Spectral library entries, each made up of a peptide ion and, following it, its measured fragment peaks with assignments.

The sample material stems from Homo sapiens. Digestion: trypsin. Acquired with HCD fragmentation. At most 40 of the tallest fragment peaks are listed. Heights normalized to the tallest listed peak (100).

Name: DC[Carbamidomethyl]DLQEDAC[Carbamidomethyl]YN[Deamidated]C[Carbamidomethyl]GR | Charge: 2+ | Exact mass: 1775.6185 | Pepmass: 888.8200
#m/z (Th),RA,label
133.061,21,
175.119,5,y1
178.897,3,
185.057,5,
229.071,2,
229.120,5,internal-DL
232.141,4,y2
242.151,6,internal-LQ
258.111,4,internal-QE
276.065,34,b2
300.084,31,
355.125,3,internal-QED-H2O
371.192,4,internal-LQE
373.083,3,b3-H2O
373.133,3,internal-QED
391.093,100,b3
392.173,30,y3
476.181,9,a4
504.174,21,b4
507.197,21,y4
539.235,6,
632.240,4,b5
649.307,5,
670.263,25,y5
761.276,3,b6
764.341,4,
830.297,30,y6
893.382,4,
901.333,38,y7
1016.360,43,y8
1077.461,18,
1145.400,64,y9
1221.522,4,
1238.432,4,
1255.443,4,y10-H2O
1256.425,16,y10-NH3
1273.461,48,y10
1386.543,9,y11
1404.432,4,
1501.559,17,y12
Posterior probability: 99%

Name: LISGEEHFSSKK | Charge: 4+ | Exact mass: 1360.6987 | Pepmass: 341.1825
#m/z (Th),RA,label
110.072,34,imm. H
117.066,12,internal-SG-CO
120.081,14,imm. F
129.103,100,y1-H2O
130.087,31,y1-NH3
131.118,9,
136.076,22,
145.061,14,internal-SG
147.113,43,y1
159.077,8,internal-GE-CO
173.129,7,internal-IS-CO
175.119,6,
185.165,6,
187.072,10,internal-GE
199.181,56,a2
201.124,6,internal-IS
216.134,8,y4-H2O^2
225.123,7,
227.175,6,b2
242.150,26,
244.166,27,
249.099,9,internal-EH-H2O
267.110,8,internal-EH
314.208,7,b3
329.220,7,
355.234,8,
378.142,6,
425.181,6,
442.305,14,
449.273,18,y4
453.171,8,internal-GEEH
517.300,6,
540.206,8,
553.335,6,
570.362,7,
596.342,23,y5
687.274,9,
733.401,13,y6
862.450,6,y7
902.399,6,
Posterior probability: 99%

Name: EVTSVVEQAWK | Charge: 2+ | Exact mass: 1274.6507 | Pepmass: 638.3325
#m/z (Th),RA,label
110.072,8,
120.081,18,
129.103,22,y1-H2O
130.087,11,y1-NH3
136.076,28,
147.113,26,y1
159.092,10,imm. W
159.113,20,internal-SV-CO
161.092,6,internal-TS-CO
171.077,9,internal-TS-H2O
171.150,8,
173.129,7,
175.119,8,
183.113,31,
187.108,8,internal-SV
189.087,10,internal-TS
201.124,100,a2
211.107,16,b2-H2O
229.118,40,b2
270.145,10,
312.155,26,b3-H2O
333.193,25,y2
363.166,23,
381.177,26,
399.188,15,b4-H2O
404.229,14,y3
409.230,7,
428.213,8,internal-VEQA
452.252,6,
480.249,11,
498.255,10,b5-H2O
515.265,7,y4-NH3
532.289,14,y4
614.305,7,
661.329,30,y5
760.400,73,y6
859.468,28,y7
946.500,29,y8
1047.549,41,y9
1049.544,7,
Posterior probability: 99%

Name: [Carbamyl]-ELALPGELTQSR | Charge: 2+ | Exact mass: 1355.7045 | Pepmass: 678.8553
#m/z (Th),RA,label
185.128,1,internal-LA
258.144,3,a2
268.128,1,b2-H2O
286.139,51,b2
329.181,2,a3
357.175,51,b3
444.231,11,y8^2
459.217,2,
470.259,3,b4
491.255,2,y4
500.773,3,y9^2
528.786,1,
604.339,4,y5
616.295,1,
621.478,2,
623.492,1,
634.313,8,
635.332,3,
635.847,1,
640.445,1,
652.394,1,
659.346,7,
660.331,3,
661.315,3,
733.378,1,y6
776.398,1,
790.400,5,y7
869.447,2,y8-H2O
870.431,3,y8-NH3
887.455,100,y8
891.429,2,
940.463,1,
959.503,1,
1000.537,10,y9
1004.524,1,
1053.540,2,
1071.574,4,y10
1173.604,1,
1177.655,2,
1263.670,7,
Posterior probability: 99%

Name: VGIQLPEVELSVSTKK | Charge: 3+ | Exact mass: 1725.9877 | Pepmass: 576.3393
#m/z (Th),RA,label
101.071,40,imm. Q
102.055,42,imm. E
115.087,36,
120.081,99,
129.066,20,
129.102,71,a2
130.087,31,y1-NH3
136.076,39,
143.082,42,
143.118,34,
147.113,47,y1
157.098,19,b2
171.113,24,
175.119,21,
197.129,22,
199.108,21,
199.181,25,
201.124,37,
214.155,32,
227.103,39,
242.150,52,
256.165,25,
299.172,64,internal-GIQ
463.287,24,y4
562.356,19,y5
608.843,100,y11^2
649.392,49,y6
665.388,50,y12^2
720.408,20,y13-H2O^2
721.402,21,
747.404,24,
748.403,40,
762.477,37,y7
783.394,36,
891.520,28,y8
892.536,24,
895.469,32,
990.580,22,y9
1216.680,86,y11
1218.669,18,
Posterior probability: 99%